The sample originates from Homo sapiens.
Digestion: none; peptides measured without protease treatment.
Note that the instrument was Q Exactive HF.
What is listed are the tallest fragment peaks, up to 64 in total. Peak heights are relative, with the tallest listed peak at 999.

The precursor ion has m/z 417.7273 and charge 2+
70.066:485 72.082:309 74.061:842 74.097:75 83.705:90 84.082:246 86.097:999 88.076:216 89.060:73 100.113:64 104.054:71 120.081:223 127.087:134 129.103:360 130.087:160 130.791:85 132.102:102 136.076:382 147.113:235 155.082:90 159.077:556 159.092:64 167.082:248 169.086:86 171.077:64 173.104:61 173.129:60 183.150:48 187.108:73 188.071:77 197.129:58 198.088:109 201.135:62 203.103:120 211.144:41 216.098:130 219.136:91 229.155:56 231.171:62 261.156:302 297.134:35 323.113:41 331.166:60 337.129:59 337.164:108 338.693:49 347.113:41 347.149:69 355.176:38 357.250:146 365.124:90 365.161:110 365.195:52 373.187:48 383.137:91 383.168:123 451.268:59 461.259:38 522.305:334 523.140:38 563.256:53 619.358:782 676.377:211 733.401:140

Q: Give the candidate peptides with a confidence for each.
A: TGGPARYI, 99%

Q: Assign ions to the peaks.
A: imm P at 70.07 | a1 at 74.06 | imm L/I at 86.10 | int GP-CO at 127.09 | y1 at 132.10 | imm Y at 136.08 | int GP at 155.08 | b2 at 159.08 | b3-H2O at 198.09 | b3 at 216.10 | y6²⁺ at 338.69 | y3 at 451.27 | y4 at 522.31 | y5 at 619.36 | y6 at 676.38 | y7 at 733.40

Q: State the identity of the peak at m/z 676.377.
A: It is y6 at m/z 676.377: the last 6 residues (GPARYI), charge 1+.

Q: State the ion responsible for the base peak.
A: The signal at m/z 86.097 is annotated imm L/I: the immonium ion of leucine or isoleucine.

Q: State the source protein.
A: Histone-lysine N-methyltransferase 2C (KMT2C, Q8NEZ4), residues 4840 to 4847; it is shared, with other genes numbering 1.